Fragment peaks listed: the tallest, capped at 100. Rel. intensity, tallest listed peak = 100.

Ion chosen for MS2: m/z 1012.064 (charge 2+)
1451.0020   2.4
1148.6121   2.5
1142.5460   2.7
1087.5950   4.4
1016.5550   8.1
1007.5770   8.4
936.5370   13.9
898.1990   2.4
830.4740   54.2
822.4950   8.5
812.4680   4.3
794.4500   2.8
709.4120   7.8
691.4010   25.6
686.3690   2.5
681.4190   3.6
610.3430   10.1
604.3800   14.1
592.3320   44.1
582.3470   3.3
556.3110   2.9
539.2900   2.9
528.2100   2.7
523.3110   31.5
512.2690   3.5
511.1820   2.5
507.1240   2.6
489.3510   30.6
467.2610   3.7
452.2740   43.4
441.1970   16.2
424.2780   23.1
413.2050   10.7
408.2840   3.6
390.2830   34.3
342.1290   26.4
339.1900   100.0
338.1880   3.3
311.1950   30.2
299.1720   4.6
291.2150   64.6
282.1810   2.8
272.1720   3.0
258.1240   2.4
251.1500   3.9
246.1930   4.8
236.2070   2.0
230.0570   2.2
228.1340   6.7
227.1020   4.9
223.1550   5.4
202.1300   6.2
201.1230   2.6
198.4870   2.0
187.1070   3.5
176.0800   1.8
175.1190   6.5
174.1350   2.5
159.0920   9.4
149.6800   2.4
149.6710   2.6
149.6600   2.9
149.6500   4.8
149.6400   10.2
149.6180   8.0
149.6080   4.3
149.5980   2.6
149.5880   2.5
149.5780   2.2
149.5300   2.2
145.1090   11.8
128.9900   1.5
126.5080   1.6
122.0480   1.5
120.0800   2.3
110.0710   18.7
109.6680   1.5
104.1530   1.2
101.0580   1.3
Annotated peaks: 291.22 y1, 390.28 y2, 489.35 y3, 604.38 y4, 830.47 y6, 1016.56 y7, 1087.60 y8, 202.13 b1, 339.19 b2, 452.27 b3, 523.31 b4, 610.34 b5, 709.41 b6, 822.50 b7, 936.54 b8, 1007.58 b9, 812.47 y6-H2O, 592.33 b5-H2O, 691.40 b6-H2O, 174.14 a1, 311.20 a2, 424.28 a3, 582.35 a5, 681.42 a6, 187.11 int SV, 223.16 int HI-CO, 227.10 int PE, 228.13 int LN, 251.15 int HI, 258.12 int AW, 299.17 int LNA, 342.13 int PED, 441.20 int PEDV, 528.21 int WPED, 110.07 imm. H, 159.09 imm. W, 145.11 cleaved tag
Peptide: (itraq4)-GHIASVLNAWPEDVVK(itraq4) - confident
Mods: an iTRAQ 4-plex tag on the N-terminus and an iTRAQ 4-plex tag on K16
Molecular formula: C87[13C]6H147N23[15N]2O25
Backbone bonds with an ion: 14 of 15
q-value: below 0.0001

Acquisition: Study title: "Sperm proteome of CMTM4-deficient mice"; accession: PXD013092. In terms of species, the sample is from Mus musculus. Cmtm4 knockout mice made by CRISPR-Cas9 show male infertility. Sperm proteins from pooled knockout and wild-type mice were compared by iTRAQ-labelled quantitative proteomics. Pooled sperm proteins reduced with DTT, alkylated with iodoacetamide, trypsin digested overnight, iTRAQ labelled; analysed on a Q Exactive. Experimental condition: material: sperm; itraq mix: Cmtm4 knockout and wild type. The protease used was trypsin. Measured on Q Exactive.